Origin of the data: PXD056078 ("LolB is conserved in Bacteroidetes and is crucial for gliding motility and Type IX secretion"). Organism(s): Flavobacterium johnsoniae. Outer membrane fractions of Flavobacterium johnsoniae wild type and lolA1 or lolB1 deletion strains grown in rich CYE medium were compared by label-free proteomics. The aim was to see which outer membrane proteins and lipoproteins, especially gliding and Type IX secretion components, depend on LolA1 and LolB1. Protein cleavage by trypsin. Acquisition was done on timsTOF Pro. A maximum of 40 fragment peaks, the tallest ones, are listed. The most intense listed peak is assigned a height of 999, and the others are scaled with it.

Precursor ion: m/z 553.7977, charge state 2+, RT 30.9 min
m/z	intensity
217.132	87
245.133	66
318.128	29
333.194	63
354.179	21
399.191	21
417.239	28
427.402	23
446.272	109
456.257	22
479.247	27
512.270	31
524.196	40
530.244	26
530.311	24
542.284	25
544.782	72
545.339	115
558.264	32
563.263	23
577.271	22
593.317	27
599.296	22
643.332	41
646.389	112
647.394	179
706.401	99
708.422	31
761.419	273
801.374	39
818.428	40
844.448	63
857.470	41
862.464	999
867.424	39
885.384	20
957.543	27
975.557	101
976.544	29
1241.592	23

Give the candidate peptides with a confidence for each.
MITDTVLASR
Match confidence: very strong

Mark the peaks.
333.194 (y3) | 446.272 (y4) | 545.339 (y5) | 646.389 (y6) | 761.419 (y7) | 862.464 (y8) | 975.557 (y9) | 245.133 (b2) | 844.448 (y8-H2O) | 957.543 (y9-H2O) | 318.128 (internal-TDT)

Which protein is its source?
L-glutamate gamma-semialdehyde dehydrogenase (BKM63_09760, A0A1J7CK39), residues 247 to 256; it is shared, with other genes numbering 1.

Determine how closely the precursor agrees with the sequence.
Since the calculated m/z is 553.7973, the error works out to +0.6 ppm.

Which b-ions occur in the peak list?
b2.